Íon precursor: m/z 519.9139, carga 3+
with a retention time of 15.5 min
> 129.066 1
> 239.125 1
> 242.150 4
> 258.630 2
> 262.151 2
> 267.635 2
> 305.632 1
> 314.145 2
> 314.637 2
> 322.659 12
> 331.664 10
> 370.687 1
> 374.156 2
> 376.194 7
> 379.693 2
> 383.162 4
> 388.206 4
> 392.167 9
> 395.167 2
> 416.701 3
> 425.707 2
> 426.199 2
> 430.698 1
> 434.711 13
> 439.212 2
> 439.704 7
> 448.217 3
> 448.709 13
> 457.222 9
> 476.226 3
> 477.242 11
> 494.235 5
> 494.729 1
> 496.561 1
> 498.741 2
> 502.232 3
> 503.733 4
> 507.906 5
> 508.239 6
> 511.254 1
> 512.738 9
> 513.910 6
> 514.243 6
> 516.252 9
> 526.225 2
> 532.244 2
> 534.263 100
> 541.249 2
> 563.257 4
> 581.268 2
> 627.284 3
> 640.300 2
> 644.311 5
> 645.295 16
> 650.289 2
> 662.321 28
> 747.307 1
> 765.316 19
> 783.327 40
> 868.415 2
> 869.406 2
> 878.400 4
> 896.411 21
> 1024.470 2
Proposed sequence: EQHVSSDLQGTNSR, very strong, 99%
Mods: none
Precursor error: +1.3 ppm
Explained intensity: 84%
Bond coverage: 9 of 13
Observed mass: 1556.720 Da
Peak annotations: 239.125 y4^2 | 242.150 internal LQ | 258.630 y5-H2O^2 | 262.151 y2 | 267.635 y5^2 | 322.659 y6-H2O^2 | 331.664 y6^2 | 376.194 y3 | 379.693 y7-NH3^2 | 383.162 b7-H2O^2 | 388.206 y7^2 | 392.167 b7^2 | 395.167 b3 | 439.704 b8-H2O^2 | 448.709 b8^2 | 476.226 b4-H2O | 477.242 y4 | 494.235 b4 | 503.733 b9-H2O^2 | 512.738 b9^2 | 513.910 p-H2O^3 | 514.243 p-H2O^3 13C | 516.252 y5-H2O | 532.244 b10-H2O^2 | 534.263 y5 | 541.249 b10^2 | 563.257 b5-H2O | 581.268 b5 | 644.311 y6-H2O | 645.295 y6-NH3 | 650.289 b6-H2O | 662.321 y6 | 765.316 b7-H2O | 783.327 b7 | 868.415 a8 | 878.400 b8-H2O | 896.411 b8 | 1024.470 b9

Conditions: The sample: run type: standard. The technique used to fragment the peptides was HCD. These are synthetic peptides, not a digest.